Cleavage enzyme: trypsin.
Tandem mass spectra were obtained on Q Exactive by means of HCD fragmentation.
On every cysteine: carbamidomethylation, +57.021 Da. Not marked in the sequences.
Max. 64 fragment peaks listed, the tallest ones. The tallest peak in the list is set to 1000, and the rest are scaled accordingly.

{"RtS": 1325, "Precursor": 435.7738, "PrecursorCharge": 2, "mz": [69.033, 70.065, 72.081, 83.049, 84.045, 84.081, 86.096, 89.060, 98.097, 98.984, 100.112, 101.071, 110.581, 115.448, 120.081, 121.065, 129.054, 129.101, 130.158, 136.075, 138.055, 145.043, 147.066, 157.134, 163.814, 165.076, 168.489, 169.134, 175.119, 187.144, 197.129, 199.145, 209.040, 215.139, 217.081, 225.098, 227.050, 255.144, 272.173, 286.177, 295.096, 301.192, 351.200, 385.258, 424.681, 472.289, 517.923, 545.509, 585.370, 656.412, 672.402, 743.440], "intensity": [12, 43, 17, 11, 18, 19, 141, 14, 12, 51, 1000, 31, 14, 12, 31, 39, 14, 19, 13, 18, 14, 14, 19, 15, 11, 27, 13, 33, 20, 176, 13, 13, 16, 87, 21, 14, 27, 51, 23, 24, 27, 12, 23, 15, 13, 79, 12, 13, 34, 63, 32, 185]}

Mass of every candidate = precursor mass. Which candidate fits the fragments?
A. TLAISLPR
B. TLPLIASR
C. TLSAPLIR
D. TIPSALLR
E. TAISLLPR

Option: A; peptide: TLAISLPR. Match counts for b and y ions: 8 for A, 4 for B, 4 for C, 4 for D and 5 for E.

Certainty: very strong, 99%
Peak annotations:
187.144 a2
86.096 immonium L/I
215.139 b2
472.289 y4
656.412 y6
255.144 y2-NH3
70.065 immonium P
585.370 y5
286.177 b3
272.173 y2
175.119 y1
385.258 y3
197.129 b2-H2O